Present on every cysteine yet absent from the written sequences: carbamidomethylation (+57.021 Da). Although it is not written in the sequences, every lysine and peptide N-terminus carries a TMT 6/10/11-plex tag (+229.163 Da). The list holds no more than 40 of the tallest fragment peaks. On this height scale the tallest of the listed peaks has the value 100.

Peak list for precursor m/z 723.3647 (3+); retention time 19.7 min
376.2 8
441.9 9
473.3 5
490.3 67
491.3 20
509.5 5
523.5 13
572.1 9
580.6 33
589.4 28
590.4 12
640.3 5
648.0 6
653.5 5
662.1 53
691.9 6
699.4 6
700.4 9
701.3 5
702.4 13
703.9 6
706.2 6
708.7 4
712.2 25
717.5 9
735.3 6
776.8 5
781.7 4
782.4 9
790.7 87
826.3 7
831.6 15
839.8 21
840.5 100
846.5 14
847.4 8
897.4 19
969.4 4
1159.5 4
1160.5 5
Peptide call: HASDQNYNYEQVNK, 99%
Monoisotopic mass: 2167.0700 Da | Mass error: +1.1 ppm | Intensity explained: 65% | Backbone bonds with an ion: 9 of 13 | From protein: Zinc finger protein 507 (ZNF507, Q8TCN5) | Protein positions: 808-821 | Measured neutral mass: 2167.072 Da | Residues whose order the peaks leave open: H1-D4, Q5-N6
Matched peaks:
376.2 → y1
490.3 → y2
589.4 → y3
717.5 → y4
846.5 → y5
640.3 → b4
441.9 → b6++
523.5 → b7++
1159.5 → b8
580.6 → b8++
662.1 → b9++
790.7 → b11++
839.8 → b12++
897.4 → b13++
473.3 → y2-NH3
699.4 → y4-H2O
700.4 → y4-NH3
691.9 → y9-H2O++
491.3 → y2 iso1
590.4 → y3 iso1
701.3 → y4-NH3 iso1
847.4 → y5 iso1

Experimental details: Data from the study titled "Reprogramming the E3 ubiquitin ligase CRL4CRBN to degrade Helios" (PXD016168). Sample: Homo sapiens. Sample conditions: run type: fraction series; strain: Jurkat; material: cells; health: T-cell acute lymphoblastic leukemia cell line; time: 4 hours; tmt channels: vehicle (DMSO) x3, ALV1 1 µM, ALV2 1 µM; fraction: 1. Protease used: trypsin. Instrument = Orbitrap Fusion Lumos; fragmentation = CID. Fragment tolerance: 0.5 m/z.